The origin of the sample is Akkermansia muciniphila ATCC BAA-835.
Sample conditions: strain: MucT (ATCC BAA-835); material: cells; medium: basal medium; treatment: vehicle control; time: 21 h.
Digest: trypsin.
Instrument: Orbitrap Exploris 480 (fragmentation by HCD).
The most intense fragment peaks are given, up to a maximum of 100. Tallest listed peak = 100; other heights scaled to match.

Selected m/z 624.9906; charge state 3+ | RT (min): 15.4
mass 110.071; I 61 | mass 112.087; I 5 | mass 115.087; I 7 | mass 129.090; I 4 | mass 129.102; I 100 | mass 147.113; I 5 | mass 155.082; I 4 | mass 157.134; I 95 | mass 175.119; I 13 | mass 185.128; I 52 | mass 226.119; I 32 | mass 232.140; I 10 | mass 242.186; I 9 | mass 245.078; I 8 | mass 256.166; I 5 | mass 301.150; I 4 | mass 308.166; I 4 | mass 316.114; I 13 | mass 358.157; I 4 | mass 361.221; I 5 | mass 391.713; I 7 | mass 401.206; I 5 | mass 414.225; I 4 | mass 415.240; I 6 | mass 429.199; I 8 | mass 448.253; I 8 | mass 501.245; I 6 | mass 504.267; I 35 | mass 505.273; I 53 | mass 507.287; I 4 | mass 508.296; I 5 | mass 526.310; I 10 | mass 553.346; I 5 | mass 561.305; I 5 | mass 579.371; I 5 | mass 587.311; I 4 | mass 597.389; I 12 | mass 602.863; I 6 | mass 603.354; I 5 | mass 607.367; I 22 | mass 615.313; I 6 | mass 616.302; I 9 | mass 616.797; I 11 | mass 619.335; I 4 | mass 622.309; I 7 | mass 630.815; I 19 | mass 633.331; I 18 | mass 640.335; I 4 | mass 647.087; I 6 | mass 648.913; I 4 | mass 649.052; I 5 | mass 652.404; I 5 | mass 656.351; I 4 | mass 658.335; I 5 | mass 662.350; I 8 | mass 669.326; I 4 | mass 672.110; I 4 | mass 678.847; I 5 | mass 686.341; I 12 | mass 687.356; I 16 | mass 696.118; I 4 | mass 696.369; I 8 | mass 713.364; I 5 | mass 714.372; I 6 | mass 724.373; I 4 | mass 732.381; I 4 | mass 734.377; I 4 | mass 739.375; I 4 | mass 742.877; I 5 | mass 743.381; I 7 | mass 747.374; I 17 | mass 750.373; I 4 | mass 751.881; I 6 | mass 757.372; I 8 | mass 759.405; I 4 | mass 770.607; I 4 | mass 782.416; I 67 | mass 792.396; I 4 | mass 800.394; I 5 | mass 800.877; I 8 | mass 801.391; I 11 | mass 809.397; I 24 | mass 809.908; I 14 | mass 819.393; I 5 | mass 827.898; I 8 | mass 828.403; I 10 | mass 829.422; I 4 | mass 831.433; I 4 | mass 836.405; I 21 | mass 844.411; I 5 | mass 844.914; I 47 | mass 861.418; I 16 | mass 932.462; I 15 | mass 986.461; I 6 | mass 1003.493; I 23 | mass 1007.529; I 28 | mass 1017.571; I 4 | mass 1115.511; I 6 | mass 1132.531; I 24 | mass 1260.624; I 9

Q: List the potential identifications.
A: ALAN[Deamidated]EIKEAANNQGSSVR
How sure: 85%

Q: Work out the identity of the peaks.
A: {"175.119": "y1", "361.221": "y3", "448.253": "y4", "505.273": "y5", "633.331": "y6", "747.374": "y7", "861.418": "y8", "932.462": "y9", "1003.493": "y10", "1132.531": "y11", "1260.624": "y12", "630.815": "y12^2+", "687.356": "y13^2+", "751.881": "y14^2+", "809.397": "y15^2+", "844.914": "y16^2+", "185.128": "b2", "256.166": "b3", "616.302": "y6-17", "308.166": "y6-18^2+", "986.461": "y10-17", "1115.511": "y11-17", "622.309": "y12-17^2+", "678.847": "y13-17^2+", "742.877": "y14-18^2+", "800.877": "y15-17^2+", "836.405": "y16-17^2+", "157.134": "a2", "242.186": "int(IK)", "245.078": "int(N[Deamidated]E)", "316.114": "int(AN[Deamidated]E)", "429.199": "int(LAN[Deamidated]E)", "112.087": "immonium R-17", "743.381": "y14-18^2+ iso1"}

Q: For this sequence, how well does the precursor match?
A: The calculated value is m/z 624.9852, and the resulting error is +8.7 ppm.

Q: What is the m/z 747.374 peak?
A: That peak, m/z 747.374, is y7: the last 7 residues (NQGSSVR), charge 1+.